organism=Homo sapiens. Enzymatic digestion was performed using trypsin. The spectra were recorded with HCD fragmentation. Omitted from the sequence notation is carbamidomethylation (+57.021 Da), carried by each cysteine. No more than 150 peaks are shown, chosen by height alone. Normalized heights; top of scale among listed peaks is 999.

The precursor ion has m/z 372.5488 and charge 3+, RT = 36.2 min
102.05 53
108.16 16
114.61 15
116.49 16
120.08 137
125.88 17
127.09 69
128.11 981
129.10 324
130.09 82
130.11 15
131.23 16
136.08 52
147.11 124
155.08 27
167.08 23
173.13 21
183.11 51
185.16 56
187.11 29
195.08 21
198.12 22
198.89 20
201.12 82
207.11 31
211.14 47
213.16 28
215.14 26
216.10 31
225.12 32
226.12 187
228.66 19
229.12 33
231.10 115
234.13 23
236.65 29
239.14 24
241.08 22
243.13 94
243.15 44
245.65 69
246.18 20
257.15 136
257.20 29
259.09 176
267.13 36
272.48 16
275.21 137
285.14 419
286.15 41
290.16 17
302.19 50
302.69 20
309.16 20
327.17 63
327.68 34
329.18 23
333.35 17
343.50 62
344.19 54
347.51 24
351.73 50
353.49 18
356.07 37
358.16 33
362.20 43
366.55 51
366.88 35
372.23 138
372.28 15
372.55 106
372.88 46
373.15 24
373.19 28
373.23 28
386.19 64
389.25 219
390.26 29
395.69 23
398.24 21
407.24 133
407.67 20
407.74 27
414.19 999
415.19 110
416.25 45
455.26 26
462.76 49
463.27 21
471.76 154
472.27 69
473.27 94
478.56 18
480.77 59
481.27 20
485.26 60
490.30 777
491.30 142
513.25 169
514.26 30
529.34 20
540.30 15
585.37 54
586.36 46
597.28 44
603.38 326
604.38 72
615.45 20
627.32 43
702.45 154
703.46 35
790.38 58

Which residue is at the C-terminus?
Lysine (K)

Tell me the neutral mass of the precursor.
1114.625 Da, obtained as 3 × (m/z − 1.00728).

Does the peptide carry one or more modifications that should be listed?
Yes. To report: acetylation on the N-terminus.

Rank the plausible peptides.
(ac)-LEEVLTNKK, high

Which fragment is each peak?
immonium E (102.05), a1 (128.11), y1-H2O (129.10), y1-NH3 (130.09), y1 (147.11), internal-VL-CO (185.16), internal-EV-CO (201.12), internal-VL (213.16), internal-TN (216.10), internal-EV (229.12), internal-EE-CO (231.10), y4-H2O++ (236.65), internal-EE-H2O (241.08), y4++ (245.65), a2 (257.15), y2-H2O (257.20), internal-EE (259.09), b2-H2O (267.13), y2 (275.21), b2 (285.14), b2 isotope (286.15), y5++ (302.19), y5++ isotope (302.69), internal-LTN (329.18), internal-TNK (344.19), y6++ (351.73), internal-EEV (358.16), p-H2O+++ (366.55), p-H2O+++ isotope (366.88), p+++ (372.55), p+++ isotope (372.88), a3 (386.19), y3 (389.25), y3 isotope (390.26), y7-H2O++ (407.24), y7-H2O++ isotope (407.74), b3 (414.19), b3 isotope (415.19), y7++ (416.25), y8-H2O++ (471.76), y8-H2O++ isotope (472.27), y4-NH3 (473.27), y8++ (480.77), y8++ isotope (481.27), b8++ (485.26), y4 (490.30), y4 isotope (491.30), b4 (513.25), y5-H2O (585.37), y5 (603.38), y5 isotope (604.38), y6 (702.45), y6 isotope (703.46)

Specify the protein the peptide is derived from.
Glutathione S-transferase omega-1 (GSTO1, P78417), residues 153 to 161.

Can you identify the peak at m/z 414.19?
m/z 414.19 = b3; the first 3 residues (LEE), charge 1+.

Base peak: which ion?
The peak at m/z 414.19 is assigned to b3, which represents the first 3 residues (LEE), charge 1+.